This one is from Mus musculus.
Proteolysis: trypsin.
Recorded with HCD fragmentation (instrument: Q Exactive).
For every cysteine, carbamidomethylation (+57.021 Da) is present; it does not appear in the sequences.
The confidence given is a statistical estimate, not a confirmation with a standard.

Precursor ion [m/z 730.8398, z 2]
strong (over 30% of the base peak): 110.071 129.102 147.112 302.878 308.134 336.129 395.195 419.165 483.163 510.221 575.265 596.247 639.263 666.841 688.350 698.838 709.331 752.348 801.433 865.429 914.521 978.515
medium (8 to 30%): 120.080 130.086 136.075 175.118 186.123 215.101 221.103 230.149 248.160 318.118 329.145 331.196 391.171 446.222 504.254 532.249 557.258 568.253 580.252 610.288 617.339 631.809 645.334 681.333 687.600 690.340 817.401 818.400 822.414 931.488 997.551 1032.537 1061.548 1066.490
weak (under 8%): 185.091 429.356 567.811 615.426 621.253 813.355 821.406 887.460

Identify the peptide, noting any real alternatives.
  (-17.03)-QSHM(+15.99)LLIEDM(+15.99)TK	99%

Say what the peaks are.
147.112 = y1, 248.160 = y2, 395.195 = y3, 510.221 = y4, 639.263 = y5, 752.348 = y6, 865.429 = y7, 978.515 = y8, 631.809 = y10++, 336.129 = b3, 483.163 = b4, 596.247 = b5, 709.331 = b6, 822.414 = b7, 1066.490 = b9, 129.102 = y1-H2O, 130.086 = y1-NH3, 230.149 = y2-H2O, 331.196 = y3-CH4SO, 446.222 = y4-CH4SO, 575.265 = y5-CH4SO, 621.253 = y5-H2O, 688.350 = y6-CH4SO, 801.433 = y7-CH4SO, 914.521 = y8-CH4SO, 1061.548 = y9-CH4SO, 318.118 = b3-H2O, 419.165 = b4-CH4SO, 532.249 = b5-CH4SO, 645.334 = b6-CH4SO, 887.460 = b8-CH4SO, 308.134 = a3, 568.253 = a5, 681.333 = a6, 698.838 = prec-CH4SO++, 110.071 = immonium H

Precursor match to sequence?
Calculation gives m/z 730.8416, hence an error of -2.5 ppm.

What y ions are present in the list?
y1, y2, y3, y4, y5, y6, y7, y8 and y10.

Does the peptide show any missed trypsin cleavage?
No missed sites.

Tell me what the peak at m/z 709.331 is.
m/z 709.331 is identified as b6, representing the first 6 residues (QSHMLL), charge 1+.